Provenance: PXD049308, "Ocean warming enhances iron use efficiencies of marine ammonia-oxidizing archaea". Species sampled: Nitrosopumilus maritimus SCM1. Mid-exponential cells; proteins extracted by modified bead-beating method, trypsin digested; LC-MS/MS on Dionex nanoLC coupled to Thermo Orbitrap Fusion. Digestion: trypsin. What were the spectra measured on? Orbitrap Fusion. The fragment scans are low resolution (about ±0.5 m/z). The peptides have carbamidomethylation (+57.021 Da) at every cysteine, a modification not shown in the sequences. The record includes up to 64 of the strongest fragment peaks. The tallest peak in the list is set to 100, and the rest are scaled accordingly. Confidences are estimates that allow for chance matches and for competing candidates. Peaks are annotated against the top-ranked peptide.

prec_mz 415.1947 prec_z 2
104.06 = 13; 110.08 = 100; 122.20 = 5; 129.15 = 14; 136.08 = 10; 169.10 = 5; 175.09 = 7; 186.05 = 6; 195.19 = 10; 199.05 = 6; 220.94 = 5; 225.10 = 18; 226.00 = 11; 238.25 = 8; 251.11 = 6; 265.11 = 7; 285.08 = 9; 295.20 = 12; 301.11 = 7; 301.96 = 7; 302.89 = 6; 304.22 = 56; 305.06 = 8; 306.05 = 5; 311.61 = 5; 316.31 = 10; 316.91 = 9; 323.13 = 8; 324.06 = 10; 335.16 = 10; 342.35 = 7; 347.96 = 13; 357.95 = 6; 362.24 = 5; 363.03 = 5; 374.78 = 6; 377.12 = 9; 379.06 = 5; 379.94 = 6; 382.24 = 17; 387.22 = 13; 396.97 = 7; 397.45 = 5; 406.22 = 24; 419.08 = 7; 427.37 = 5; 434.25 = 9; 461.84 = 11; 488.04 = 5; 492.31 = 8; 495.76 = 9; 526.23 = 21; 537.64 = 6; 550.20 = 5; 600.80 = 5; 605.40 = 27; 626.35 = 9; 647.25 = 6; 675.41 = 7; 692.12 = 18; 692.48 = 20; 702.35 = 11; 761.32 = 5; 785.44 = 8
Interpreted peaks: 175.09 is y(1) +R, 304.22 is y(2) +E, 419.08 is y(3) +D, 605.40 is y(5) +VS, 692.48 is y(6) +S, 225.10 is b(2) +HS, 324.06 is b(3) +V, 526.23 is b(5) +SD, 406.22 is precursor-H2O^2+
Best candidate: HSVSDER
Chance of being right: 99%
Runners-up: n/a
Mods: none | Calculated mass: 828.3726 Da | Precursor mass error: +2.7 ppm | Explained intensity: 26% | Bond coverage: 6 of 6 | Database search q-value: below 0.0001 | Protein match: Periplasmic ligand-binding sensor protein (Nmar_0363, A9A475) | Protein positions: 420-426 | Organism: Nitrosopumilus maritimus